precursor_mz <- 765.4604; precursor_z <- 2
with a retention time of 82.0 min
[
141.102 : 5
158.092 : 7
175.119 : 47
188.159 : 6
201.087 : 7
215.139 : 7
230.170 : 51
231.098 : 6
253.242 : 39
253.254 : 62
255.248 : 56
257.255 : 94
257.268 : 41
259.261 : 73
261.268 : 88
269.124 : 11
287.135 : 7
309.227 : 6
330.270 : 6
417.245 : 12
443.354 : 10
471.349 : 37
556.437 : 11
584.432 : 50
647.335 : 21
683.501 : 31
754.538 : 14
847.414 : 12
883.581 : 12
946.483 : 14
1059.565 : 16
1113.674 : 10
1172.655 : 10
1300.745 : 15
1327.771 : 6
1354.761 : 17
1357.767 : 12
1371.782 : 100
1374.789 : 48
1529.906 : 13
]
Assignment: K[TMT6plex]LIVAETELER (more likely than not) or [TMT6plex]-KLIVAETELER (less likely)
Source protein: Tropomyosin (MGAL_10B038529, A0A8B6F9D9); Precursor neutral mass: 1528.906 Da
Annotation for the leading candidate: y1-NH3 = 158.092, y1 = 175.119, tag ion = 230.170, y2-NH3 = 287.135, a1 = 330.270, y3 = 417.245, a2 = 443.354, b2 = 471.349, a3 = 556.437, b3 = 584.432, y5 = 647.335, b4 = 683.501, b5 = 754.538, y7 = 847.414, b6 = 883.581, y8 = 946.483, y9 = 1059.565, b8 = 1113.674, y10 = 1172.655, prec = 1529.906

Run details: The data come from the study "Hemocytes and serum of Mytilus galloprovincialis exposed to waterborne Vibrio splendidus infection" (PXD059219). The material is from Mytilus galloprovincialis. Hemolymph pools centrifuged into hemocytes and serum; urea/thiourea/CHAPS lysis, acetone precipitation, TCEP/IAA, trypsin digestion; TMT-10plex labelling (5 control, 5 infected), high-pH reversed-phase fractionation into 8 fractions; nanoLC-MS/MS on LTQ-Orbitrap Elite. Recorded for this sample: run type: fraction series; material: hemocytes; tmt mix: 5 control and 5 Vibrio splendidus infected pools; fraction: high pH fraction 3. Digestion enzyme: trypsin. The peptides were measured on LTQ Orbitrap Elite.